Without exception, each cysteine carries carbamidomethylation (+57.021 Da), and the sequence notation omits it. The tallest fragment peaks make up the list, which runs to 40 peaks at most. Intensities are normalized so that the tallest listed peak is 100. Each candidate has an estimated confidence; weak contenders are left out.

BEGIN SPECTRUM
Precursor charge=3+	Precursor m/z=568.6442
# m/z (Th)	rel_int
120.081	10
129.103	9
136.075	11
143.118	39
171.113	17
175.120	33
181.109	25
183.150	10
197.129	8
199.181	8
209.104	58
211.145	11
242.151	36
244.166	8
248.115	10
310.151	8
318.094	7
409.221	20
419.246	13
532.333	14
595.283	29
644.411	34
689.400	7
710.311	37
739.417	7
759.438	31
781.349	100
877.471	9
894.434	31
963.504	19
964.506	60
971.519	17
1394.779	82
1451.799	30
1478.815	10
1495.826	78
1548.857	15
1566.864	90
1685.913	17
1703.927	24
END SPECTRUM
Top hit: HATPAVRPDDVLSGLR
ID confidence: strong, 90%
Mods: none
Molecular formula: C73H122N24O23
Calculated mass: 1702.9115 Da
Precursor error: -0.4 ppm
Intensity explained: 52%
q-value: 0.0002
Taxon: Streptomyces rimosus
Residues whose order the peaks leave open: P4-R7, P8-D9, V11-L15
Identified fragments:
m/z 143.118: AV-CO internal
m/z 171.113: AV internal
m/z 175.120: y1
m/z 181.109: a2
m/z 209.104: b2
m/z 310.151: b3
m/z 644.411: y6
m/z 739.417: y14-H2O^2
m/z 759.438: y7
m/z 971.519: y9
m/z 1394.779: y13
m/z 1495.826: y14
m/z 1548.857: y15-H2O
m/z 1566.864: y15
m/z 1703.927: precursor

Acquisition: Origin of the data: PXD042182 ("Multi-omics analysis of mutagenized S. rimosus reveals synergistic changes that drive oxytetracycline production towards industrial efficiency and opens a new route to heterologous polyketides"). Biological source: Streptomyces rimosus subsp. rimosus. Experimental condition: material: cells. The protein sample was treated with trypsin for digestion. Recorded on Q Exactive HF. Multiply charged fragments may be listed at their singly charged m/z, since the data were charge-deconvoluted.